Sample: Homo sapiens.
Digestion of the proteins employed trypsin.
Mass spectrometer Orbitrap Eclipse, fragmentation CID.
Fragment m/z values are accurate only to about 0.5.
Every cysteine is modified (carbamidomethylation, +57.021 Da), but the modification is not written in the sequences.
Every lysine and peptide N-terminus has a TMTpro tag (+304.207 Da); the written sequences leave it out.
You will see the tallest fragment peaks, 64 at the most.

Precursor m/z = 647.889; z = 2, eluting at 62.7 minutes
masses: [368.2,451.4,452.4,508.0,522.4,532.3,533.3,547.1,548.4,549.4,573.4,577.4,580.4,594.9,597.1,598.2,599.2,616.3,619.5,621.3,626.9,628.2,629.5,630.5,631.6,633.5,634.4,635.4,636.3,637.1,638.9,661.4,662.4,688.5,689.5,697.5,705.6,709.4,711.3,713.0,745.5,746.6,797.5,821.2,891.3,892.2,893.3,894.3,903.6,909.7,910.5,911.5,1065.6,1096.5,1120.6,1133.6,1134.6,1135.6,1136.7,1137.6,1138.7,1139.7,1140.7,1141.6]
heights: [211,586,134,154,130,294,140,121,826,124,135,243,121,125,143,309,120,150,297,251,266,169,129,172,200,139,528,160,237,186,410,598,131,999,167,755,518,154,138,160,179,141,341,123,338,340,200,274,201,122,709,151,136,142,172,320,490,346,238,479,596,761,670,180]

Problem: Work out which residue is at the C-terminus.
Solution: Arginine [R].

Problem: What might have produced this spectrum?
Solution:
#1 SLEYLPLR, 95%

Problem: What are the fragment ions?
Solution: y3-17 at 368.2; b3-18 at 616.3; b3 at 634.4; b3 iso1 at 635.4; parent-18(2+) at 638.9; y5 at 661.4; y5 iso1 at 662.4; b4 at 797.5; y7 at 903.6; b5 at 910.5; b5 iso1 at 911.5; b7 at 1120.6

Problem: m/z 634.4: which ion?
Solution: The signal at m/z 634.4 corresponds to b3, namely the first 3 residues (SLE), charge 1+.